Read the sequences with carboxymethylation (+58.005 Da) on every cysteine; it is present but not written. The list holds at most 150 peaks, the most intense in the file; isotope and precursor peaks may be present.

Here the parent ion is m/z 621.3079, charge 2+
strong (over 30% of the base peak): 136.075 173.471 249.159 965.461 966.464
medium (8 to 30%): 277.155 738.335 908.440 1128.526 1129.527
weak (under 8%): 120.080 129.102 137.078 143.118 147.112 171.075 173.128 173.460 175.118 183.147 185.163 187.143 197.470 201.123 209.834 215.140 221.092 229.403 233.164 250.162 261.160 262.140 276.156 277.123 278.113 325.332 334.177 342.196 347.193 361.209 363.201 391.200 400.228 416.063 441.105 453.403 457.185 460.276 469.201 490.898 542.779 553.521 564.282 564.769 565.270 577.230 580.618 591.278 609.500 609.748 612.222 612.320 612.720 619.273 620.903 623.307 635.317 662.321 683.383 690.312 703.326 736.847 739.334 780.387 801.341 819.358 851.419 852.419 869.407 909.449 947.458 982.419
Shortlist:
1. IYGGLDM(+31.99)LAEK 90%
Formula: C54H88N12O19S
Theoretical neutral mass: 1240.6009 Da
Share of listed intensity explained: 74%
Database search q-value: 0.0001
Assigned peaks:
147.112	y1
276.156	y2
347.193	y3
460.276	y4
623.307	y5
738.335	y6
851.419	y7
908.440	y8
965.461	y9
1128.526	y10
564.769	y10 2+
277.155	b2
334.177	b3
391.200	b4
129.102	y1-H2O
947.458	y9-H2O
249.159	a2
363.201	a4
221.092	int(YG)
277.123	int(M(+31.99)L)
278.113	int(YGG)
136.075	immonium Y
137.078	immonium Y 13C
250.162	a2 13C
565.270	y10 2+ 13C
739.334	y6 13C
852.419	y7 13C
909.449	y8 13C
966.464	y9 13C
1129.527	y10 13C

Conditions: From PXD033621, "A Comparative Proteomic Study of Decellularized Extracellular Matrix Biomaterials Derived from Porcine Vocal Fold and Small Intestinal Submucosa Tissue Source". In terms of species, the sample is from Sus scrofa. Proteolytic enzyme: trypsin. Recorded on Orbitrap Fusion.